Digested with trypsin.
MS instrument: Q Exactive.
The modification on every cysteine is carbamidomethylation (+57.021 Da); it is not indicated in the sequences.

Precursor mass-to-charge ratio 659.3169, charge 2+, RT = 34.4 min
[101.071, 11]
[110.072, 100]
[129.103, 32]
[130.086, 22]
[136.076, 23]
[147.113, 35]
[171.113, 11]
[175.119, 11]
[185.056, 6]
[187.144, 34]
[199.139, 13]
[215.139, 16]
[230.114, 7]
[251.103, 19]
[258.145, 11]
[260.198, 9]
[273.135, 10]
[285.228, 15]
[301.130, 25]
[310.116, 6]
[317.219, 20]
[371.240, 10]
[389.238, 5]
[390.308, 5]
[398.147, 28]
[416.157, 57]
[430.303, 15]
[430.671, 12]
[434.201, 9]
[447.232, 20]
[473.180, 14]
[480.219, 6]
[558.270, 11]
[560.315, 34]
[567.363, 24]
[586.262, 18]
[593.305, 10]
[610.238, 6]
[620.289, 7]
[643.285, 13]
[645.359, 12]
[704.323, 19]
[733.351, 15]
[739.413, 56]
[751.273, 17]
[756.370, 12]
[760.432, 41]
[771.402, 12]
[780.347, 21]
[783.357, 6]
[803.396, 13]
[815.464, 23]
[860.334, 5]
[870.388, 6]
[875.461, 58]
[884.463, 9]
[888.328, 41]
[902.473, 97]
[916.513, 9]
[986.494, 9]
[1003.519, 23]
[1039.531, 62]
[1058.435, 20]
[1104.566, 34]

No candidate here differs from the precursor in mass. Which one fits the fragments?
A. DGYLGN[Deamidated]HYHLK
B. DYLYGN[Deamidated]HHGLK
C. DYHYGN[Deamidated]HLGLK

Answer: C

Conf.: 0.98
Peak assignments: 110.072 = immonium H, 129.103 = y1-H2O, 130.086 = y1-NH3, 136.076 = immonium Y, 147.113 = y1, 171.113 = internal-LG, 251.103 = a2, 260.198 = y2, 273.135 = internal-YH-CO, 301.130 = internal-YH, 310.116 = internal-GN[Deamidated]H, 317.219 = y3, 398.147 = b3-H2O, 416.157 = b3, 430.303 = y4, 473.180 = internal-HYGN[Deamidated], 567.363 = y5, 586.262 = b10++, 739.413 = y7, 751.273 = b6, 860.334 = a7, 888.328 = b7, 902.473 = y8, 1039.531 = y9, 1058.435 = b9